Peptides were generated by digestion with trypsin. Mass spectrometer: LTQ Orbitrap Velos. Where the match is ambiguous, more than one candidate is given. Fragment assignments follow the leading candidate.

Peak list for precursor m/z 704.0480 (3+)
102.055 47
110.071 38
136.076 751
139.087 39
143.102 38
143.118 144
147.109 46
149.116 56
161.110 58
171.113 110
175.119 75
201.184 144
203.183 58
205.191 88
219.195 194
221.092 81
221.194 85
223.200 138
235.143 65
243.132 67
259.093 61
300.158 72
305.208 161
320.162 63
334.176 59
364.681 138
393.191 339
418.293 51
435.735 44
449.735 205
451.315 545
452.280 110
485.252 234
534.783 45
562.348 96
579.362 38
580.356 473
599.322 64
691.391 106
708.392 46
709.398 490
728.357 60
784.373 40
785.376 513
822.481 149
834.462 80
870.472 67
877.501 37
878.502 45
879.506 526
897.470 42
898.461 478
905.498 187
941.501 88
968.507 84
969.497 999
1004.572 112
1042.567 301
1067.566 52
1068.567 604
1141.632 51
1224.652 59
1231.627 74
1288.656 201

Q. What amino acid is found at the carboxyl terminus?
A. K, that is, lysine.

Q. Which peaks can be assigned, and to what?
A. 451.315 y1; 580.356 y2; 709.398 y3; 822.481 y4; 879.506 y5; 1042.567 y6; 1141.632 y7; 452.280 b1; 599.322 b2; 728.357 b3; 785.376 b4; 898.461 b5; 969.497 b6; 1068.567 b7; 1231.627 b8; 1288.656 b9; 562.348 y2-H2O; 691.391 y3-H2O; 834.462 b5-CH4SO; 905.498 b6-CH4SO; 1004.572 b7-CH4SO; 1224.652 b9-CH4SO; 941.501 a6; 143.118 int GL-CO; 171.113 int GL; 221.092 int YG; 243.132 int LE; 259.093 int EE; 334.176 int AVY; 102.055 imm E; 136.076 imm Y

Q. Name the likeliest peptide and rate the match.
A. (+304.21)-FM(+15.99)EGLAVYGLEEK(+304.21) (confidence 99%)

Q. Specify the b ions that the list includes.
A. b1, b2, b3, b4, b5, b6, b7, b8 and b9.

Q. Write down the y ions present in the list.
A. y1, y2, y3, y4, y5, y6 and y7.